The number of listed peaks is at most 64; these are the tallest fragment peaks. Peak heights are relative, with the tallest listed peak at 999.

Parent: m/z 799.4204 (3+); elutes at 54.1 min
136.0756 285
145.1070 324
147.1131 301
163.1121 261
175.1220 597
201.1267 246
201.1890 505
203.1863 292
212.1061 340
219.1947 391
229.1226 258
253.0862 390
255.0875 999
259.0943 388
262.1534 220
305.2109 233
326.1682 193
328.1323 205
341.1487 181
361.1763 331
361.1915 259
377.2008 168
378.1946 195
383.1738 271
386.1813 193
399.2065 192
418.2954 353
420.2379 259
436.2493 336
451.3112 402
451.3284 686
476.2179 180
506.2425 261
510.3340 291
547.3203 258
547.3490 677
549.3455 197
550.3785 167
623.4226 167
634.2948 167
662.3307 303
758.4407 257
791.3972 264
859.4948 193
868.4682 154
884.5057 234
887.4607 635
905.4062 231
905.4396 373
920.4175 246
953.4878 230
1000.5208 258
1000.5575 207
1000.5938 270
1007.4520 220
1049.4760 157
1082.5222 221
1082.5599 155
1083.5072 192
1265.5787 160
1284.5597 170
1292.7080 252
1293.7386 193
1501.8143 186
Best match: [+304.2054]-IEPNELLEFSEEGVEAMR
Probability: 99%
Lower-ranked matches: -
Modifications: an iTRAQ 8-plex tag on the N-terminus
Formula: C97[13C]7H166N25[15N]O36S
Monoisotopic mass: 2395.1884 Da
Mass error: +21.3 ppm
Backbone bonds with an ion: 11 of 17
Taxon: Arachis hypogaea
Order taken from the database: P3-N4, L7-F9, G13-V14, A16-M17
Annotated peaks: 175.1220 is y1, 341.1487 is int EPN, 377.2008 is y3, 418.2954 is b1, 506.2425 is y4, 547.3490 is b2, 662.3307 is y6, 758.4407 is b4, 887.4607 is b5, 920.4175 is y8, 1000.5575 is b6, 1007.4520 is y9, 1265.5787 is y11-H2O

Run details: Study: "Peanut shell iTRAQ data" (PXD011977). In terms of species, the sample is from Arachis hypogaea. Digestion: trypsin. Analysis was carried out on TripleTOF 5600.